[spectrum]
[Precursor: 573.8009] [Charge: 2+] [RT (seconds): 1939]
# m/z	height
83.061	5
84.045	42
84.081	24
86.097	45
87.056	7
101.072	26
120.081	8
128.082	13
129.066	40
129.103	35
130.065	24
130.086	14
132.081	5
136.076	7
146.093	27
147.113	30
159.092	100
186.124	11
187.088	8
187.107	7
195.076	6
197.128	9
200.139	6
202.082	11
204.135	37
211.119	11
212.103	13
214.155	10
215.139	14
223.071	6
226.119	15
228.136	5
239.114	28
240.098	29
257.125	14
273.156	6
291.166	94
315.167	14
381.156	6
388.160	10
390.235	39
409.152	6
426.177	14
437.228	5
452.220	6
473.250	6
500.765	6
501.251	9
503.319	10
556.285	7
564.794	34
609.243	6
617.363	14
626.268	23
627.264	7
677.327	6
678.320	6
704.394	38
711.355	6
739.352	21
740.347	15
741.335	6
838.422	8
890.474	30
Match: QQWSNIVSGK
ID confidence: very strong
Could also be: n/a
Mods: none
Elemental formula: C50H79N15O16
Precursor mass error: +3.8 ppm
Explained intensity: 73%
Cleavages seen: 8 of 9
Observed mass: 1145.587 Da
Peak annotations:
147.11 y_1
204.14 y_2
291.17 y_3
390.24 y_4
503.32 y_5
617.36 y_6
704.39 y_7
890.47 y_8
257.13 b_2
129.10 y_1-H2O
130.09 y_1-NH3
186.12 y_2-H2O
187.11 y_2-NH3
273.16 y_3-H2O
437.23 y_8-NH3²⁺
500.77 y_9-H2O²⁺
239.11 b_2-H2O
240.10 b_2-NH3
426.18 b_3-NH3
626.27 b_5-H2O
739.35 b_6-H2O
838.42 b_7-H2O
101.07 a_1
564.79 precursor-H2O²⁺
200.14 internal NI-CO
202.08 internal SN
228.14 internal NI
315.17 internal SNI
388.16 internal WSN
84.05 immonium Q-NH3
84.08 immonium K-NH3
86.10 immonium L/I
87.06 immonium N
159.09 immonium W

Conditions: Digest: trypsin. Tandem mass spectra were obtained by HCD.